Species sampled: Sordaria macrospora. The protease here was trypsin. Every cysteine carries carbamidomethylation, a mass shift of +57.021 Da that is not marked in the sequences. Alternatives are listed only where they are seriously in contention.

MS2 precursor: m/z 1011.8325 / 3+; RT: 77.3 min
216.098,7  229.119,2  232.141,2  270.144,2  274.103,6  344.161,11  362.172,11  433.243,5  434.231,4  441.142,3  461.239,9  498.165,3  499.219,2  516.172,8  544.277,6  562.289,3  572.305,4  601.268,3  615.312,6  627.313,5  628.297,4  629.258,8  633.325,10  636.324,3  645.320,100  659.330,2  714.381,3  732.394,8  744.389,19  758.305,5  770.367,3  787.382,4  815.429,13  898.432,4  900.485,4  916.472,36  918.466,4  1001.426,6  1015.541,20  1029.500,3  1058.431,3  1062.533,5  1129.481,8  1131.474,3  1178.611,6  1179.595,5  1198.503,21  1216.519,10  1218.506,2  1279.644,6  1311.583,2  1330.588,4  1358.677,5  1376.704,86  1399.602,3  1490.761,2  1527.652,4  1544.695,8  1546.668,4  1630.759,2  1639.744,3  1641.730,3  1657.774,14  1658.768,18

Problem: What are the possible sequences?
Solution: [-17.0265]-QMSEGLEKDGASLSQIPTYVTAVPNGTEK (99%)

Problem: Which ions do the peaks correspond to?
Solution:
- y4, 434.231
- y6, 645.320
- y7, 744.389
- y8, 815.429
- y9, 916.472
- y10, 1015.541
- y11, 1178.611
- y12, 1279.644
- y13, 1376.704
- b5, 516.172
- b6, 629.258
- b7, 758.305
- b9, 1001.426
- b10, 1058.431
- b11, 1129.481
- b12, 1216.519
- b15, 1544.695
- b16, 1657.774
- y6-H2O, 627.313
- y6-NH3, 628.297
- y13-H2O, 1358.677
- y17-H2O++, 900.485
- b4-H2O, 441.142
- b5-H2O, 498.165
- b12-H2O, 1198.503
- b13-H2O, 1311.583
- b14-NH3, 1399.602
- b15-NH3, 1527.652
- b16-H2O, 1639.744
- a6, 601.268
- internal-SQ, 216.098
- internal-SEG, 274.103
- internal-PTY-H2O, 344.161
- internal-PTY, 362.172
- internal-PTYV, 461.239
- internal-PNGTE, 499.219
- internal-PTYVT, 562.289
- internal-PTYVTA, 633.325
- b16 13C, 1658.768

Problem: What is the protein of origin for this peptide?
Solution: glucokinase (SMACR_01265, A0A8S8ZXR2), residues 232 to 260.

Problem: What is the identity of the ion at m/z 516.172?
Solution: The signal at m/z 516.172 is annotated b5: the first 5 residues (QMSEG), charge 1+.

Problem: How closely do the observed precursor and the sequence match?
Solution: Against the calculated m/z of 1011.8289, the error is +3.6 ppm.

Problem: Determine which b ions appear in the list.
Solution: b5, b6, b7, b9, b10, b11, b12, b15 and b16.